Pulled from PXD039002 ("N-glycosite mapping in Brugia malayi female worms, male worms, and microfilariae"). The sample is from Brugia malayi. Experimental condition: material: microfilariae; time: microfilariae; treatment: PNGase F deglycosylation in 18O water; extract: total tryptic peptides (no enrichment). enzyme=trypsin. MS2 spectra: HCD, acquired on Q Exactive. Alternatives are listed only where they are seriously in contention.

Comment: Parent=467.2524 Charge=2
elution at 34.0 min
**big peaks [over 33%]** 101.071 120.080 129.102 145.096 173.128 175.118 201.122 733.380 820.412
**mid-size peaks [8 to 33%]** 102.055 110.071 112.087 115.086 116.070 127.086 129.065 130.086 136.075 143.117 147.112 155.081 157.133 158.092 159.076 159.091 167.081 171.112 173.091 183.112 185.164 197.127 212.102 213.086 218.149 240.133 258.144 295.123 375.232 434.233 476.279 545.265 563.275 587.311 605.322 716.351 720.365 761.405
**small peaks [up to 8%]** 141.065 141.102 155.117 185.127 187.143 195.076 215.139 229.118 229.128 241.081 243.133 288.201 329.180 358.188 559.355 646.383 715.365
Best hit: ISGLETSAR
Match probability: 0.99
Molecular formula: C38H68N12O15; Theoretical neutral mass: 932.4927 Da; Explained intensity: 50%; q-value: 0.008; From protein: non-specific serine/threonine protein kinase (bma-unc-22, A0A0K0JSP5); Location: 2233-2241; Neutral mass: 932.490 Da; Order not shown by the fragments: T6-A8
Fragment matches: {"imm E": 102.055, "imm R-NH3": 112.087, "int SA-H2O": 141.065, "int GL-CO": 143.117, "y1-NH3": 158.092, "int SA": 159.076, "int GL": 171.112, "a2": 173.128, "y1": 175.118, "b2-H2O": 183.112, "b2": 201.122, "int LE-CO": 215.139, "y2-NH3": 229.128, "b3-H2O": 240.133, "int LE": 243.133, "b3": 258.144, "y7-H2O++": 358.188, "y4": 434.233, "y5-H2O": 545.265, "y5": 563.275, "y7-H2O": 715.365, "y7-NH3": 716.351, "y7": 733.380, "y8": 820.412}